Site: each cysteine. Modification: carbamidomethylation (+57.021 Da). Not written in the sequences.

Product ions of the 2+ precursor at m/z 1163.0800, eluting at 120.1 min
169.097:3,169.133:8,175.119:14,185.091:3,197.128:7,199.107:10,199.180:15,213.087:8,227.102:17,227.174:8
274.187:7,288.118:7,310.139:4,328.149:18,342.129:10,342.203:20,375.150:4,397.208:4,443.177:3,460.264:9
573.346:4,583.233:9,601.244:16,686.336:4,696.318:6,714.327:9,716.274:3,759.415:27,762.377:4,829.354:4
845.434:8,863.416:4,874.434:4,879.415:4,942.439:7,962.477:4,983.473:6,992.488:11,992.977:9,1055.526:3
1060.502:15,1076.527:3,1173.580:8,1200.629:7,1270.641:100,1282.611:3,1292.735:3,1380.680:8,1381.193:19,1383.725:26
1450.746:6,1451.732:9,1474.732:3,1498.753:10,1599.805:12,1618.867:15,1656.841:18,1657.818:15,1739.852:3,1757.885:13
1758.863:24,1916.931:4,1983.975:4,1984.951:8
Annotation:
* 175.119 = y_1
* 185.091 = int. DP-28
* 199.107 = int. PE-28
* 199.180 = a_2
* 213.087 = int. DP
* 227.102 = int. PE
* 227.174 = b_2
* 274.187 = y_2
* 288.118 = int. ETG
* 310.139 = int. PET-18
* 328.149 = int. PET
* 342.129 = int. DPE
* 342.203 = b_3
* 375.150 = int. TGTD
* 397.208 = int. PLGE
* 443.177 = int. DPET
* 460.264 = y_3
* 573.346 = y_4
* 601.244 = int. PETGTD
* 759.415 = y_6
* 874.434 = y_7
* 942.439 = b_9
* 983.473 = y_18-18(2+)
* 992.488 = y_18(2+)
* 1055.526 = b_10
* 1060.502 = y_9
* 1173.580 = y_10
* 1270.641 = y_11
* 1383.725 = y_12
* 1451.732 = b_14
* 1498.753 = y_13
* 1599.805 = y_14
* 1656.841 = y_15
* 1739.852 = y_16-18
* 1757.885 = y_16
* 1983.975 = y_18
Suggested sequence: IIDPETGTDLPLGEDGELWVR
Confidence: 99%
PTMs: none
Molecular formula: C103H161N25O36
Theoretical neutral mass: 2324.1536 Da
Precursor error: -3.5 ppm
Cleavages seen: 16 of 20
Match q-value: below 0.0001
From protein: 4-coumarate:CoA ligase (fadD, Q5LVA1)
Location: 365-385
Organism: Ruegeria pomeroyi
Neutral mass: 2324.145 Da
Order not fixed by the main ion series: P4-E5, G13-E14, G16-E17

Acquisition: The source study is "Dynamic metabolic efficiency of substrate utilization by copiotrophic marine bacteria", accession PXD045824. Species in the dataset: Alteromonas macleodii and Ruegeria pomeroyi DSS-3. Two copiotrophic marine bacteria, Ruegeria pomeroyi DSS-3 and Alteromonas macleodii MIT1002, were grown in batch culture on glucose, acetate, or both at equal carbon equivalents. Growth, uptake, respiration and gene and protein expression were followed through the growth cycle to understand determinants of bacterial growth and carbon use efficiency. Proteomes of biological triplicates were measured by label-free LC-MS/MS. Recorded for this sample: strain: DSS-3; material: cells; medium: acetate. The digestion used trypsin. The spectra were recorded on Orbitrap Fusion.